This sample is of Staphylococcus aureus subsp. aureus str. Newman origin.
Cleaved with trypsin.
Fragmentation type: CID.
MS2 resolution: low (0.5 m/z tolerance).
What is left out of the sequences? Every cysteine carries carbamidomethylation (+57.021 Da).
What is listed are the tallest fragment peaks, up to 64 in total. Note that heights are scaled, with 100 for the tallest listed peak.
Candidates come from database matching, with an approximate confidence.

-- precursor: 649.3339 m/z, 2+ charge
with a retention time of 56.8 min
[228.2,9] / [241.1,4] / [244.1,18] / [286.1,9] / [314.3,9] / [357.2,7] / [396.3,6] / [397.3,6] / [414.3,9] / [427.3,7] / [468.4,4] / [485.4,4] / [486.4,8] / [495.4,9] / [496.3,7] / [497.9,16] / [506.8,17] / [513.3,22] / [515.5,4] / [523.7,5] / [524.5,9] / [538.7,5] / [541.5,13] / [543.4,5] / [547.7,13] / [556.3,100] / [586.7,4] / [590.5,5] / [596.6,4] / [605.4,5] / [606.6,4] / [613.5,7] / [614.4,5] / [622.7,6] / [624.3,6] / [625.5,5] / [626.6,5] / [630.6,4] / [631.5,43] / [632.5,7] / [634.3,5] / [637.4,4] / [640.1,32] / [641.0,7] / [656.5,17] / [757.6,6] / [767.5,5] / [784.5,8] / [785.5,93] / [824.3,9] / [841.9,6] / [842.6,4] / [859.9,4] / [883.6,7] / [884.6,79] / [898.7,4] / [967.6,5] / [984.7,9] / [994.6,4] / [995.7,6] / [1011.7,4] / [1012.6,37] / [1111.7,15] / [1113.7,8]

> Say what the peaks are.
314.3 y2 +ER(+10); 427.3 y3 +I; 541.5 y4 +N; 656.5 y5 +D; 785.5 y6 +E; 884.6 y7 +V; 1012.6 y8 +Q; 506.8 y8++; 1111.7 y9 +V; 556.3 y9++; 286.1 b3 +SVV; 414.3 b4 +Q; 513.3 b5 +V; 757.6 b7 +ED; 984.7 b9 +NI; 1113.7 b10 +E; 524.5 y4-NH3; 767.5 y6-H2O; 994.6 y8-H2O; 995.7 y8-NH3; 497.9 y8-H2O++; 396.3 b4-H2O; 495.4 b5-H2O; 967.6 b9-NH3; 485.4 a5; 640.1 parent-H2O++

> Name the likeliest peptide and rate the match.
1. SVVQVEDNIER(+10) (confidence 99%)

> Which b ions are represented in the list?
b3, b4, b5, b7, b9 and b10.

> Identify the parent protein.
Protein translocase subunit SecA 1 (secA1, A6QF62), residues 781 to 791.

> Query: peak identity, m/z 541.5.
The ion y4 accounts for m/z 541.5: the last 4 residues (NIER), charge 1+.